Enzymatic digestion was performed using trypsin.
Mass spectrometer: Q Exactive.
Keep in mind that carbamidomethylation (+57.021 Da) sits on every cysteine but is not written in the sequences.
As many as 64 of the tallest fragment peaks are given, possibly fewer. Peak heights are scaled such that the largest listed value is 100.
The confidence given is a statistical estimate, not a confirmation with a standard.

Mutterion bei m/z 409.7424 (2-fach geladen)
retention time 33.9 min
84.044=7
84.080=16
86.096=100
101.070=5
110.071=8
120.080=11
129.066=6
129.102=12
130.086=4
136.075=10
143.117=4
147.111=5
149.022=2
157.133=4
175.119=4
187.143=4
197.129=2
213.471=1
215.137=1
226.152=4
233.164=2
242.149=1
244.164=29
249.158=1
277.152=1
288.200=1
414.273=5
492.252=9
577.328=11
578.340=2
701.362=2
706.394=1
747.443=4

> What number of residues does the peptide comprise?
The peptide is 8 residues long.

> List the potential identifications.
AGLYGLPK
Reliability: 0.99
Close rivals: none found

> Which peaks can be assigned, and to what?
86.096 imm L/I | 244.164 y2 | 84.080 imm K-NH3 | 129.102 y1-H2O | 577.328 y5 | 136.075 imm Y | 129.066 b2 | 414.273 y4 | 147.111 y1 | 101.070 a2 | 130.086 y1-NH3 | 747.443 y7 | 277.152 internal LY | 249.158 internal LY-CO | 242.149 b3

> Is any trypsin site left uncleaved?
No missed cleavages.